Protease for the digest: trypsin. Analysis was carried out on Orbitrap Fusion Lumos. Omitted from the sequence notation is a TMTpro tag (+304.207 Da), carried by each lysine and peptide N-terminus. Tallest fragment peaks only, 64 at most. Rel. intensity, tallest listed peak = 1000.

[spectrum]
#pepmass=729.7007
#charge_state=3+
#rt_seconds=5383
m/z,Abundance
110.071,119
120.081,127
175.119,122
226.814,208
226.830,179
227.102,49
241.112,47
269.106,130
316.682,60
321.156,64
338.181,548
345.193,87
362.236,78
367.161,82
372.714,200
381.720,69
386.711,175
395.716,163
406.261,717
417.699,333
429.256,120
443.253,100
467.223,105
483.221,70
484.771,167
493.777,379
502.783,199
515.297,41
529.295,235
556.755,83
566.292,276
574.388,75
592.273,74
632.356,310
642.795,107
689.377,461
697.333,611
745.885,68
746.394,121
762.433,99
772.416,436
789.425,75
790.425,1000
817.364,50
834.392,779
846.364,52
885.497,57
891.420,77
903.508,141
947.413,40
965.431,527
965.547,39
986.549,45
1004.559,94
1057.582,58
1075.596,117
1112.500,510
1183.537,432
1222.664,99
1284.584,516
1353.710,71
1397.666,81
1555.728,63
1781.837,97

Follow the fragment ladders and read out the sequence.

Precursor record: m/z 729.7007 | charge 3+ | neutral mass 2186.080 Da.

Reading the y ions from the C-terminus, with water plus a proton (19.018) as the start:
y1 175.119: +156.101 = R
y2 338.181: +163.062 = Y
y3 467.223: +129.042 = E
y4 566.292: +99.069 = V
y5 697.333: +131.041 = M
y6 834.392: +137.059 = H
y7 965.431: +131.039 = M
y8 1112.500: +147.069 = F
y9 1183.537: +71.037 = A
y10 1284.584: +101.047 = T
y11 1397.666: +113.082 = L/I
y13 1555.728: +158.062 = tentatively A + S, or G + T, order unknown
y15 1781.837: +226.109 = tentatively E + P, order unknown
Remainder from the last y ion to MH+: 405.25 = T with the terminal +304.21

b ions: N-terminus first, starting mass one proton (1.007):
b1 406.261: +405.254 = T with the terminal +304.21
b3 632.356: +226.095 = tentatively E + P, order unknown
b4 689.377: +57.021 = G
b5 790.425: +101.048 = T
b6 903.508: +113.083 = L/I
b7 1004.559: +101.051 = T
b8 1075.596: +71.037 = A
b9 1222.664: +147.068 = F
b10 1353.710: +131.046 = M

Sequence with mass gaps: T[226.095]GTLTAFMHMVEYR. L stands for leucine or isoleucine, which have the same mass.

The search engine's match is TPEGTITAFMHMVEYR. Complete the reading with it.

226.095 Da is PE, whose residues add up to 226.095.
The whole peptide comes to 2186.082 Da, against 2186.080 measured.

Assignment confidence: very strong, 99%
Explained peaks: 790.425 = b_5 | 834.392 = y_6 | 406.261 = b_1 | 697.333 = y_5 | 338.181 = y_2 | 965.431 = y_7 | 1284.584 = y_10 | 1112.500 = y_8 | 689.377 = b_4 | 772.416 = b_5-H2O | 1183.537 = y_9 | 417.699 = y_6^2 | 632.356 = b_3 | 566.292 = y_4 | 903.508 = b_6 | 269.106 = int(MH) | 120.081 = F immonium | 175.119 = y_1 | 110.071 = H immonium | 1075.596 = b_8 | 642.795 = y_10^2 | 467.223 = y_3 | 1222.664 = b_9 | 762.433 = a_5 | 1781.837 = y_15 | 1004.559 = b_7 | 556.755 = y_8^2 | 1397.666 = y_11 | 891.420 = y_15^2 | 592.273 = y_9^2 | 1353.710 = b_10 | 483.221 = y_7^2 | 745.885 = b_11^2 | 321.156 = y_2-NH3 | 1555.728 = y_13 | 1057.582 = b_8-H2O | 885.497 = b_6-H2O | 817.364 = y_6-NH3 | 227.102 = int(PE) | 241.112 = int(MH-CO) | 986.549 = b_7-H2O | 947.413 = y_7-H2O